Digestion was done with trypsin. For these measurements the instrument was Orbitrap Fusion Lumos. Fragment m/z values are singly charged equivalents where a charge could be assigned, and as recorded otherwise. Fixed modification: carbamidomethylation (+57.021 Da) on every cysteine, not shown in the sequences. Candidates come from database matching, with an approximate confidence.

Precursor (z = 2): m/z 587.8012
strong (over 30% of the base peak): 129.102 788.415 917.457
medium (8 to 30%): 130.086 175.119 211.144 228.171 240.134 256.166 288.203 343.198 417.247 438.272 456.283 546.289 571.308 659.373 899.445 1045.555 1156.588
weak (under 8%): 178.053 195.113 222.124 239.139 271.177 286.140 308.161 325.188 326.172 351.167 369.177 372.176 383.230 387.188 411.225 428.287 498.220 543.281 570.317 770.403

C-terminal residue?
Arginine, R.

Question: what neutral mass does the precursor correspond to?
In daltons, 1173.588, from (m/z − 1.00728) × 2.

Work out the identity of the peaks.
175.119 y1 | 288.203 y2 | 417.247 y3 | 546.289 y4 | 659.373 y5 | 788.415 y6 | 917.457 y7 | 1045.555 y8 | 387.188 b3 | 271.177 y2-NH3 | 770.403 y6-H2O | 899.445 y7-H2O | 240.134 b2-H2O | 369.177 b3-H2O | 498.220 b4-H2O | 372.176 internal EEL

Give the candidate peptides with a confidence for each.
{"EKEELEEIR": 0.99}

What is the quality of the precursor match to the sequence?
The error is +0.1 ppm relative to the theoretical m/z of 587.8011.

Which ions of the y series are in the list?
y1, y2, y3, y4, y5, y6, y7 and y8.

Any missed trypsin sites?
missed=1; after K2.